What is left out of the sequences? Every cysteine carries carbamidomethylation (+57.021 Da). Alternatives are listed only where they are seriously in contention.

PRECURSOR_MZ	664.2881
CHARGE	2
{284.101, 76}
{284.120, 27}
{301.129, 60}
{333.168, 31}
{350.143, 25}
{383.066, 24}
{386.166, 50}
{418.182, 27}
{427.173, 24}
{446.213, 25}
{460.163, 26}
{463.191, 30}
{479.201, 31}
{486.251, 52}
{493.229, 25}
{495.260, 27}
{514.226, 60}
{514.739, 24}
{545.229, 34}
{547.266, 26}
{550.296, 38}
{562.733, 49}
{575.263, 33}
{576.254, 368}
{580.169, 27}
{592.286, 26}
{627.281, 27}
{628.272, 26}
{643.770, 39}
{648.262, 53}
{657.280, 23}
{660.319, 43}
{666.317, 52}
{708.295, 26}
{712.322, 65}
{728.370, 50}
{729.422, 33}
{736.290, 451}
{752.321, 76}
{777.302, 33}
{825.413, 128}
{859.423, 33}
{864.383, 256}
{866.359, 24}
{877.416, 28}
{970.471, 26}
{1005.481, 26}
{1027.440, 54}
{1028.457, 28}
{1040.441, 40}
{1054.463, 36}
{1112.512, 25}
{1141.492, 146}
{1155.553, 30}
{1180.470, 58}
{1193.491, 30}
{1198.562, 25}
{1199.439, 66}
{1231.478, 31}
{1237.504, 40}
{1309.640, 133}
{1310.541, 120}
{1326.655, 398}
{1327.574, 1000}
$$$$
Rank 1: WNYKCPSGCR (secure)
Modifications: only the fixed ones; Molecular formula: C56H82N18O16S2; Calculated monoisotopic mass: 1326.5598 Da; Error: +1.4 ppm; Share of listed intensity explained: 53%; Protein's organism: Homo sapiens; Peptide ends: one end was not made by the enzyme; Order taken from the database: S7-R10
Fragment matches: 284.10 -> b2-NH3, 301.13 -> b2, 479.20 -> y4, 514.23 -> y8²⁺, 562.73 -> y9-NH3²⁺, 575.26 -> b4-NH3, 576.25 -> y5, 592.29 -> b4, 736.29 -> y6, 752.32 -> b5, 864.38 -> y7, 1027.44 -> y8, 1141.49 -> y9, 1327.57 -> precursor

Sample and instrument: Sample: Homo sapiens. The enzyme used for digestion was trypsin. The peptides were measured on timsTOF Pro. Note that fragments of known charge are reported as if singly charged.